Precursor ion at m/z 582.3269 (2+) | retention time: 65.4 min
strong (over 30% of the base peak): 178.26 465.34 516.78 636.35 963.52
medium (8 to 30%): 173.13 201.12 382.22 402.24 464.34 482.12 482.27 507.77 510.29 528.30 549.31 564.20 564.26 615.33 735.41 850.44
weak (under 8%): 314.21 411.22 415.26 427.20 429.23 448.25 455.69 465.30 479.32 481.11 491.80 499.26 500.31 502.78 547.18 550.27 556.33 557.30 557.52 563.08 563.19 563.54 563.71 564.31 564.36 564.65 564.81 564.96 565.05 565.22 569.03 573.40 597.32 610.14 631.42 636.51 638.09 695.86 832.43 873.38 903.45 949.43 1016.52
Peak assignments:
y3	402.24
y4	549.31
y5	636.35
y6	735.41
y7	850.44
y8	963.52
y8^2+	482.27
b2	201.12
b3	314.21
b4	429.23
b5	528.30
b6	615.33
b9^2+	516.78
y7-18	832.43
b4-18	411.22
b5-18	510.29
b6-18	597.32
b9-18^2+	507.77
a2	173.13
a5	500.31
ID: TVLDVSFNRL 0.99
Mods: none
Molecular formula: C52H86N14O16
Monoisotopic mass: 1162.6346 Da
Error: +4.0 ppm
Matched intensity: 55%
Bonds covered: 7 of 9
Protein match: Platelet glycoprotein Ib alpha chain (GP1BA, P07359)
Protein positions: 119-128

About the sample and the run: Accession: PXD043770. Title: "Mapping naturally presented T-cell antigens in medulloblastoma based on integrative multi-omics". The sample is from Homo sapiens. Sample details: material: brain tumor tissue; clinical group: medulloblastoma; extract: HLA class I immunoprecipitation (W6/32). Digestion: none; peptides measured without protease treatment. Acquisition details: instrument Orbitrap Fusion Lumos, fragmentation CID.